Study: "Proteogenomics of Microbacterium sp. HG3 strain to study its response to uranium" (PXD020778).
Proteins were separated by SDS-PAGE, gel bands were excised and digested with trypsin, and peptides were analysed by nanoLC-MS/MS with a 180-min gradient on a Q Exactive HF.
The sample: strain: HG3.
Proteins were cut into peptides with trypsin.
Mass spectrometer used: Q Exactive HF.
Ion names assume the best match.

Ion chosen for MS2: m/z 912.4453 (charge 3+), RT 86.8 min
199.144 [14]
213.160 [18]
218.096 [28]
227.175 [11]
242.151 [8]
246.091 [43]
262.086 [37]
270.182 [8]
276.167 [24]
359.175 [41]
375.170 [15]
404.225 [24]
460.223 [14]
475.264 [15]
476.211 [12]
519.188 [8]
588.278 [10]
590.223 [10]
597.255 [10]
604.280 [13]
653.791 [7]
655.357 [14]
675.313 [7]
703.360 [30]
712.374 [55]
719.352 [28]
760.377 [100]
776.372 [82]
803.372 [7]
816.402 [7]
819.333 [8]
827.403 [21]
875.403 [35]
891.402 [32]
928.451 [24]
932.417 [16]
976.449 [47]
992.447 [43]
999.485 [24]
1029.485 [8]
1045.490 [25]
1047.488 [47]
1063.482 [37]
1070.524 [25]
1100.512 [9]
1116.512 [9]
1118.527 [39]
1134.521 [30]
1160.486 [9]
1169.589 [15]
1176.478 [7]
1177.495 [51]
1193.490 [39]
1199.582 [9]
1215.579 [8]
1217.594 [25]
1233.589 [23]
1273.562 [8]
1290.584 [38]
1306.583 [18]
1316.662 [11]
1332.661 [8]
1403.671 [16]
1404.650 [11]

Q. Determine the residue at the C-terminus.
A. The residue is arginine (R).

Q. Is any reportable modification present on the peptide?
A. Yes. Present: oxidation on M2 and oxidation on M9.

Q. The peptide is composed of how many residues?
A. Length: 27 residues.

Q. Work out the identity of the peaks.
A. y2 (276.167), y3 (404.225), y4 (475.264), y6 (703.360), y7 (760.377), y8 (875.403), y9 (976.449), y10 (1047.488), y11 (1118.527), y12 (1217.594), y13 (1316.662), b2 (262.086), b3 (375.170), b6 (604.280), b7 (675.313), b8 (803.372), b12 (1193.490), b13 (1306.583), y10-H2O (1029.485), y11-H2O (1100.512), y12-H2O (1199.582), internal GAI (242.151), internal VVA (270.182)

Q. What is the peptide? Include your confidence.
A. NM(+15.99)ITGAAQM(+15.99)DGAILVVAATDGPMAQTR
Probability: 0.85
Lower-ranked matches: NM(+15.99)ITGAAQMDGAILVVAATDGPM(+15.99)AQTR (0.15)

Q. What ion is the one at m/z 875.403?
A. What appears at m/z 875.403 is y8, namely the last 8 residues (DGPMAQTR), charge 1+.

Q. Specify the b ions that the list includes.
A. b2, b3, b6, b7, b8, b12 and b13.